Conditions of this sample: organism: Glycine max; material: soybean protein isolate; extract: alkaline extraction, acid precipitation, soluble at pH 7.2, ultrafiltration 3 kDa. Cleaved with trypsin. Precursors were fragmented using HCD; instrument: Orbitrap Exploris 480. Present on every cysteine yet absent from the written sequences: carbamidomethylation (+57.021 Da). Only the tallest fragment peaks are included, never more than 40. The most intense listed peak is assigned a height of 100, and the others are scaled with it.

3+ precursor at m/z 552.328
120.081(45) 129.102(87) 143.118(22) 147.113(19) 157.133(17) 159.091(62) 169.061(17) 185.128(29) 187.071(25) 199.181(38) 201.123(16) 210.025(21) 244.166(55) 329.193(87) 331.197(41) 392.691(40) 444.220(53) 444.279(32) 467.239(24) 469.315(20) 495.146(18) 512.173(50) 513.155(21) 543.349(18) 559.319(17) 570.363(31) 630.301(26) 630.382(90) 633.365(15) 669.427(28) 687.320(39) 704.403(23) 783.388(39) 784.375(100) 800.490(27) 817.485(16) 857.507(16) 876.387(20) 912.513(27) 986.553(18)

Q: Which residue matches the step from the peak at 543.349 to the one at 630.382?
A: Between the peaks lies a gap of 87.033, matching serine (S), for which the residue mass is 87.032.

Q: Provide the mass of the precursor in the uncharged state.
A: Applying (m/z − 1.00728) × 3 yields 1653.962 Da.

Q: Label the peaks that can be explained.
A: b2-H2O(2+) = 120.081 | y1-H2O = 129.102 | y1 = 147.113 | y2 = 244.166 | y3 = 331.197 | y4 = 444.279 | b4 = 469.315 | y5 = 543.349 | b5 = 570.363 | y6 = 630.382 | b6 = 669.427 | y8 = 800.490 | y9 = 857.507 | b9 = 912.513 | y10 = 986.553

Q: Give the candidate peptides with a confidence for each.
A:
1) KQIVTVEGGLSVISPK	very strong

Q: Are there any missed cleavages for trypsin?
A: Yes; the enzyme missed 1, after K1.